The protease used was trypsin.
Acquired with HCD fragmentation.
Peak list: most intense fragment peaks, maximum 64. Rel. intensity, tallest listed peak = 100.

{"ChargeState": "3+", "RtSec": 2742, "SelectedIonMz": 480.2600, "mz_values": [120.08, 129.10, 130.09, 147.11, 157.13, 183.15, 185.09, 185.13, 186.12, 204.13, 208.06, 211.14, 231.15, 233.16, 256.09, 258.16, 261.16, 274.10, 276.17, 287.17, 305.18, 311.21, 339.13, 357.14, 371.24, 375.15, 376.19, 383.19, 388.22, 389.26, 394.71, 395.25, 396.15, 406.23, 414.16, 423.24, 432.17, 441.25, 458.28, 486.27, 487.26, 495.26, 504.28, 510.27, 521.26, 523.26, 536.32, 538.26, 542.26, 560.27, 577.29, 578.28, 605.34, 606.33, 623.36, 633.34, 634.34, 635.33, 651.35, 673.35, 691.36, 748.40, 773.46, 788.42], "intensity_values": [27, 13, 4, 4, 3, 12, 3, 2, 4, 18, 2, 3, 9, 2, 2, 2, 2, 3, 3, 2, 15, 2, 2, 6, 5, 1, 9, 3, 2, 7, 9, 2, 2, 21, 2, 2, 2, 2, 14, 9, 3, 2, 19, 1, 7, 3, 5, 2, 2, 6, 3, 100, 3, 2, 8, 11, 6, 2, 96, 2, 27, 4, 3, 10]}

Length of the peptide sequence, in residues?
Residue count: 13.

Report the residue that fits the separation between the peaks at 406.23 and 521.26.
Spacing 115.03 -> asparagine (N) with deamidation, residue mass 115.03.

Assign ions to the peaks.
578.28 (y6), 651.35 (b5), 691.36 (y7), 120.08 (immonium F), 406.23 (y4), 504.28 (b4), 204.13 (y2), 305.18 (y3), 129.10 (y1-H2O), 183.15 (internal PI-CO), 633.34 (b5-H2O), 788.42 (y8), 376.19 (internal FLD), 394.71 (y8 2+), 486.27 (b4-H2O), 623.36 (a5), 389.26 (b3), 521.26 (y5), 560.27 (y6-H2O), 371.24 (b3-H2O), 147.11 (y1), 748.40 (b6), 186.12 (b3-H2O 2+), 130.09 (y1-NH3), 523.26 (internal FLDF), 276.17 (b2), 211.14 (internal PI), 274.10 (internal GN(deam)T), 383.19 (internal PIGN(deam)), 256.09 (internal GN(deam)T-H2O), 233.16 (internal FL-CO), 673.35 (y7-H2O), 261.16 (internal FL), 388.22 (y4-H2O), 287.17 (y3-H2O), 258.16 (b2-H2O), 375.15 (internal GN(deam)TT)

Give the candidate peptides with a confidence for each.
KFLDFPIGN(deam)TTGK - 99%

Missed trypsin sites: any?
Count: 1. Location: after K1.

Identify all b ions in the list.
b2, b3, b4, b5 and b6.

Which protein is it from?
Protein Wnt-16 (WNT16, Q9UBV4), residues 181 to 193.

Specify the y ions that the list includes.
y1, y2, y3, y4, y5, y6, y7 and y8.